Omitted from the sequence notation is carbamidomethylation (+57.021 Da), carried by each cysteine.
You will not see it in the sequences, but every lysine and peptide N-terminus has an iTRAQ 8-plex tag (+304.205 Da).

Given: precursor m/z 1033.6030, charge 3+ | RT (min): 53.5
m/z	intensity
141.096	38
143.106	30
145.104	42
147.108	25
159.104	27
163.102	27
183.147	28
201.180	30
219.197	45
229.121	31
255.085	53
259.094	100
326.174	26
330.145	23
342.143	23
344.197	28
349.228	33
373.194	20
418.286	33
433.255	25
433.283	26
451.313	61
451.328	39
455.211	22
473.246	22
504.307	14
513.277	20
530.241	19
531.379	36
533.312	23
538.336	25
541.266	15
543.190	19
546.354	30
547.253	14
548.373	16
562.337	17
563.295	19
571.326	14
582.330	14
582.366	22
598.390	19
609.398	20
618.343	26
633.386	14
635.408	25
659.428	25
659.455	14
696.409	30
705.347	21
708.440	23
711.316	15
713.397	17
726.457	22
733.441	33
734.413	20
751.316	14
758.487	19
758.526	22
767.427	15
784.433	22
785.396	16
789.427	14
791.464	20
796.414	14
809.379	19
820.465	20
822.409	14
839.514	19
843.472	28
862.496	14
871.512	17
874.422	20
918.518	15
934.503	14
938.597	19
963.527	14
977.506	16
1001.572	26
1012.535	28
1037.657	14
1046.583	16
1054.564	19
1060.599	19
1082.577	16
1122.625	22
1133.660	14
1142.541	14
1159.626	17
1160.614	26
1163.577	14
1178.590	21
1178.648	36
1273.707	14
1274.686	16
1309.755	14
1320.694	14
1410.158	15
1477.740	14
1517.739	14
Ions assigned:
| m/z | ion |
|---|---|
| 598.390 | y2 +KF |
| 726.457 | y3 +Q |
| 839.514 | y4 +I |
| 938.597 | y5 +V |
| 1037.657 | y6 +V |
| 1309.755 | y9 +ANS |
| 531.379 | b2 +LL |
| 733.441 | b4 +SD |
| 862.496 | b5 +E |
| 963.527 | b6 +T |
| 1160.614 | b8-18 |
| 1273.707 | b9-18 |
| 1274.686 | b9-17 |
Top candidate: LLSDETQSIEQAGLANSVVIQKF
Assignment confidence: very likely
Formula: C123[13C]14H228N34[15N]2O44
Calculated monoisotopic mass: 3097.7121 Da
Error: +24.2 ppm
Intensity explained: 11%
Observed mass: 3097.787 Da
Residues whose order the peaks leave open: L1-L2, S3-D4, Q7-L14, A15-S17, K22-F23

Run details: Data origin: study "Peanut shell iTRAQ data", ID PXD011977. Sample from Arachis hypogaea. Recorded for this sample: run type: fraction series; material: shell; extract: high-pH reversed-phase peptide fraction; itraq channels: mixed treatment conditions. Digest: trypsin. Source instrument: TripleTOF 5600.